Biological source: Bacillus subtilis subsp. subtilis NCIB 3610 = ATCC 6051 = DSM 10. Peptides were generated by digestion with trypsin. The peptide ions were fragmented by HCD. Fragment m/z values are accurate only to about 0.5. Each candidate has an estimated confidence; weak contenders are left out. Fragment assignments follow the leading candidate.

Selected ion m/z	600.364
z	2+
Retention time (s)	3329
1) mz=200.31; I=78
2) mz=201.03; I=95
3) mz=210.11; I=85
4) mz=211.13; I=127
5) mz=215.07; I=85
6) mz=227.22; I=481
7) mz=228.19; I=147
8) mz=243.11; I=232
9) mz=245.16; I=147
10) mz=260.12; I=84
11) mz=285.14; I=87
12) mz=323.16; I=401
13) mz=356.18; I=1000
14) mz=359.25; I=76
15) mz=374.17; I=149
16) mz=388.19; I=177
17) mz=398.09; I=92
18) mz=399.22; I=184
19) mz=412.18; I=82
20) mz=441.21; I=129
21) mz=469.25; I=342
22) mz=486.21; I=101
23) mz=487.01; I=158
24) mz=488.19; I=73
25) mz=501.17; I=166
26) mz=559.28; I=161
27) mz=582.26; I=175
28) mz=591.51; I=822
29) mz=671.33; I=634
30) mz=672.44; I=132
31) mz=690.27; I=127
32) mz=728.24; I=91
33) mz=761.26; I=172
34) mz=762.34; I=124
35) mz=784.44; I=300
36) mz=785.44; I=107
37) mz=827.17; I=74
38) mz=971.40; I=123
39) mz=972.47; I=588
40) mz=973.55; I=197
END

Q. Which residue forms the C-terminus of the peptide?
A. K, lysine.

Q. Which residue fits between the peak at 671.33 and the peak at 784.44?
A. The interval measures 113.11 and matches leucine or isoleucine (L/I), residue mass 113.08.

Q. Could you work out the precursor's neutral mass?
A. It comes to 1198.713 Da, via (m/z − 1.00728) × 2.

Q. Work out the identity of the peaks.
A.
260.12 y2 +IK
388.19 y4 +GA
671.33 y7 +GLL
784.44 y8 +I
972.47 y10 +GM
285.14 b3 +QVG
243.11 y2-NH3
210.11 b2-H2O
211.13 b2-NH3
398.09 b4-H2O
399.22 b4-NH3
501.17 y5 or a5
591.51 precursor-H2O^2+
672.44 y7 isotope
785.44 y8 isotope
973.55 y10 isotope

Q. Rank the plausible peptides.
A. QVGMIGLLGAIK, 0.99